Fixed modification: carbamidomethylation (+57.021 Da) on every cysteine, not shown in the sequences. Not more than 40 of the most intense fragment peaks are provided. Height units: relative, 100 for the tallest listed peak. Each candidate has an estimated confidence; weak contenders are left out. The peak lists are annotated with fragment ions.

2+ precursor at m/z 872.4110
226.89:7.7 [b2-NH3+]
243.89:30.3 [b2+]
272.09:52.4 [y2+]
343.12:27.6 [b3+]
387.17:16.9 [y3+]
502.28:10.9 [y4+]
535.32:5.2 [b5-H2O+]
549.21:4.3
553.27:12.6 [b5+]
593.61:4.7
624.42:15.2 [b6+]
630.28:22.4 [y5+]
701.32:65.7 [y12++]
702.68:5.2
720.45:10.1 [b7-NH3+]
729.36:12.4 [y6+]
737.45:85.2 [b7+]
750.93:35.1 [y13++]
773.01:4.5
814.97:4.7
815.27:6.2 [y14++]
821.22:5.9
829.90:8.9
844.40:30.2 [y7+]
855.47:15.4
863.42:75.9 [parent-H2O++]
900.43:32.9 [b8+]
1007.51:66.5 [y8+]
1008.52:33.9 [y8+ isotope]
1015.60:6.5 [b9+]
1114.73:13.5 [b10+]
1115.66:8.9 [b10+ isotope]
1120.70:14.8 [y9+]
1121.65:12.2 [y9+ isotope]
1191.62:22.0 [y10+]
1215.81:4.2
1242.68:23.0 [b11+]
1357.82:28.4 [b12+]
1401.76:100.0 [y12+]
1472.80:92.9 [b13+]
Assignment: DQVPIAIYDVQDDPR
How sure: 99%
Runners-up: none
Formula: C76H118N20O27 | Theoretical neutral mass: 1742.8475 Da | Precursor mass error: -23.0 ppm | Intensity explained: 94% | Backbone bonds with an ion: 12 of 14 | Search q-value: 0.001 | Source protein: GAF domain-containing protein (DSCO28_54940, A0A5K7ZXH0) | Location: 85-99 | Neutral mass: 1742.807 Da | Residues whose order the peaks leave open: P4-I5, P14-R15

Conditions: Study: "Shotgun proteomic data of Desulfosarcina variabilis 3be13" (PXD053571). Sampled organism(s): Desulfosarcina variabilis str. Montpellier. Sample details: strain: 3be13; material: cell pellet. The protease here was trypsin. MS used: Bruker Daltonics amaZon series. Fragment m/z values are accurate only to about 0.5.